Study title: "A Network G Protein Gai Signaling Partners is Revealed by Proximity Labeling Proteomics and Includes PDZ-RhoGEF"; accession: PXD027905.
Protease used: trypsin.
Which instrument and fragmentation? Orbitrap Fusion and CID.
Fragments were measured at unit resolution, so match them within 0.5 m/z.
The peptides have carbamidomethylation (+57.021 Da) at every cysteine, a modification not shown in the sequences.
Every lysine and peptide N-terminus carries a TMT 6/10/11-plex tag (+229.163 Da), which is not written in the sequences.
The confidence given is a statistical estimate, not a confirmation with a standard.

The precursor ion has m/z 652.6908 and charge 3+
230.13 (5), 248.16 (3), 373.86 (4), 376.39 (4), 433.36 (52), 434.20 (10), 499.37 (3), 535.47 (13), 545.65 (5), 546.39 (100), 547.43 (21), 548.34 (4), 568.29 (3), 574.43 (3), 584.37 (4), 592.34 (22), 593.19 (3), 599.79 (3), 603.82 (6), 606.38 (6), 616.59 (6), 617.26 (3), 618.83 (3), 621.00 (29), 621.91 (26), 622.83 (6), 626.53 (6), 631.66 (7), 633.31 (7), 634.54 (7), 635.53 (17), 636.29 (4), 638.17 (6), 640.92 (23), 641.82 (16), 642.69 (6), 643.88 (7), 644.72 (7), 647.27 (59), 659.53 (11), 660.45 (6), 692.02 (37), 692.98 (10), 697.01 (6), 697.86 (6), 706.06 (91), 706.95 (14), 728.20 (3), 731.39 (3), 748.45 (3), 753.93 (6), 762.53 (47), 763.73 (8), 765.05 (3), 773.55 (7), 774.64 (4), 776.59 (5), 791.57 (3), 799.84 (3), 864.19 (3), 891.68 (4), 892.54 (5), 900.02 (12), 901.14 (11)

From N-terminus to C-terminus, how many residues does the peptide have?
12 residues long.

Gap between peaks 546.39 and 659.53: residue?
Measured gap 113.14 versus residue mass 113.08: a match to leucine or isoleucine (L/I).

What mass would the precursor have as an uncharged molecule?
It comes to 1955.051 Da, via (m/z − 1.00728) × 3.

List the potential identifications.
RICSYCNNILGK
Estimated probability: 99%

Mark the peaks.
376.39: y1 | 433.36: y2 | 546.39: y3 | 659.53: y4 | 773.55: y5 | 499.37: b2 | 535.47: b6(2+) | 592.34: b7(2+) | 706.06: b9(2+) | 762.53: b10(2+) | 892.54: b5-NH3 | 434.20: y2 13C | 547.43: y3 13C | 660.45: y4 13C | 774.64: y5 13C

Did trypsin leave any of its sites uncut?
Missed sites: 1, after R1.

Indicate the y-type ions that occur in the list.
y1, y2, y3, y4 and y5.